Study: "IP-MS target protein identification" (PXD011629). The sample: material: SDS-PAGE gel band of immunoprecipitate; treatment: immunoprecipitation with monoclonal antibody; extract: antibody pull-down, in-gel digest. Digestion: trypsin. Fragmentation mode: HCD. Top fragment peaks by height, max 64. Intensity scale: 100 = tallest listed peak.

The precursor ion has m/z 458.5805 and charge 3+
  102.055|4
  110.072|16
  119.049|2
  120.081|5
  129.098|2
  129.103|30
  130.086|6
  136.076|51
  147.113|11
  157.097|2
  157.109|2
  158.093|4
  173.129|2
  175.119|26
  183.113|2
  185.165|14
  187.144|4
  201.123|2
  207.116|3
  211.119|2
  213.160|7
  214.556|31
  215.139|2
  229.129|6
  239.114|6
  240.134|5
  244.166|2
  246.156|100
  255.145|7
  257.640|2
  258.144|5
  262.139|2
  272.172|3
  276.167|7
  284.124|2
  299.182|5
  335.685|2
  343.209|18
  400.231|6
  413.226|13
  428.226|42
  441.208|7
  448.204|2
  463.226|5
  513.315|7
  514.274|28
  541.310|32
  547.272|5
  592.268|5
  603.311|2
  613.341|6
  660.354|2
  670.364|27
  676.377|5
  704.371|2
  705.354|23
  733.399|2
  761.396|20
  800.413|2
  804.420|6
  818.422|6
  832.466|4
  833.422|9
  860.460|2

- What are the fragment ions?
  E immonium = 102.055; H immonium = 110.072; Y immonium = 136.076; y1-18 = 157.109; y1-17 = 158.093; int(VT-28) = 173.129; y1 = 175.119; int(VT-18) = 183.113; int(VT) = 201.123; y3(2+) = 207.116; b2-17 = 211.119; int(TH) = 239.114; y4(2+) = 257.640; y2 = 276.167; b3 = 299.182; y6(2+) = 335.685; a4 = 400.231; y3 = 413.226; b4 = 428.226; a5 = 513.315; y4 = 514.274; b5 = 541.310; y5 = 613.341; y6 = 670.364; a6 = 676.377; b6 = 704.371; a7 = 733.399; b7 = 761.396; a8 = 832.466; y7 = 833.422; b8 = 860.460

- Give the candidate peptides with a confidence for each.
  RAAEIYGVTHTR
Match confidence: confident
Another precursor seems to contribute: VGTLVGEDK, 2+, precursor 459.25. Ions: y1 = 147.113; b2 = 157.097; b3 = 258.144; y2 = 262.139; y4 = 448.204; y5 = 547.272; y6 = 660.354; y8 = 818.422